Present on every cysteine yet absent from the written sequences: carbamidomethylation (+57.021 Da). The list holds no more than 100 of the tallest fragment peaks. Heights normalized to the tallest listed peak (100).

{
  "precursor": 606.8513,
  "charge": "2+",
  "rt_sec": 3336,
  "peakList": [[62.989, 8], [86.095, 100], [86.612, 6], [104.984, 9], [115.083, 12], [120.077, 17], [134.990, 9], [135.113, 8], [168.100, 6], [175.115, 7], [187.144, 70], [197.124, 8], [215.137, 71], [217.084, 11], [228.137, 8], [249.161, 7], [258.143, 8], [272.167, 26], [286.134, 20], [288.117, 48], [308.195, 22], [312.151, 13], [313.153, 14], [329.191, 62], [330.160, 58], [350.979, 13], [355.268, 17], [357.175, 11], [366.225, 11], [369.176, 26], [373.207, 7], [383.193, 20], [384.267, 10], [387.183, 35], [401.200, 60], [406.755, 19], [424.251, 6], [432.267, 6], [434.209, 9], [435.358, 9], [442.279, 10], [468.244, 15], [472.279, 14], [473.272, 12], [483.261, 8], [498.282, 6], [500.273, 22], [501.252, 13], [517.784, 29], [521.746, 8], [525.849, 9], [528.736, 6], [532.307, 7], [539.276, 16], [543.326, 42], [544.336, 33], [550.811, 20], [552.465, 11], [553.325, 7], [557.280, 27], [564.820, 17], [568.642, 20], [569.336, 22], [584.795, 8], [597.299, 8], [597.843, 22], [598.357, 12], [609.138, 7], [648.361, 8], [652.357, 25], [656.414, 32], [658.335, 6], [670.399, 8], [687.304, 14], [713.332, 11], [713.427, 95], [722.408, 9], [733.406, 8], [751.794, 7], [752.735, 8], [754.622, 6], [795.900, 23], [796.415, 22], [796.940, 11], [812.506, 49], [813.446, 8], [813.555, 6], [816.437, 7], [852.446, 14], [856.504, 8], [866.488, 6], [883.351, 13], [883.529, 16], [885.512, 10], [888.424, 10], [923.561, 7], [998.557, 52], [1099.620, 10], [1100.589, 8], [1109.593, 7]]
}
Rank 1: LTDAVGLTLGPR
ID confidence: 0.99
Modifications: none | Molecular formula: C53H93N15O17 | Calculated monoisotopic mass: 1211.6874 Da | Precursor mass error: +0.5 ppm | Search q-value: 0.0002 | From protein: RuBisCO large subunit-binding protein subunit alpha (L484_007494, W9SAI5) | Location: 67-78 | Order taken from the database: none
Explained peaks: 86.10 (imm(L/I)); 175.12 (y1); 187.14 (a2); 197.12 (b2-H2O); 215.14 (b2); 272.17 (y2); 288.12 (internal TDA); 312.15 (b3-H2O); 329.19 (y3); 330.16 (b3); 373.21 (a4); 383.19 (b4-H2O); 387.18 (internal TDAV); 401.20 (b4); 406.76 (y8 2+); 442.28 (y4); 500.27 (b5); 539.28 (b6-H2O); 543.33 (y5); 557.28 (b6); 597.84 (precursor-H2O 2+); 652.36 (b7-H2O); 656.41 (y6); 713.43 (y7); 812.51 (y8); 866.49 (b9-H2O); 883.53 (y9); 998.56 (y10); 1099.62 (y11)

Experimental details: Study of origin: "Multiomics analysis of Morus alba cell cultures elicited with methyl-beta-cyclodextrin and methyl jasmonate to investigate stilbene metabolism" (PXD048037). Source species: Morus alba. The sample: material: suspension culture cells; extract: total protein, phenol extraction, tryptic digest; time: 72 h. The enzyme used for digestion was trypsin. Peptides were fragmented with CID and the spectra were recorded on 6550 iFunnel Q-TOF LC/MS.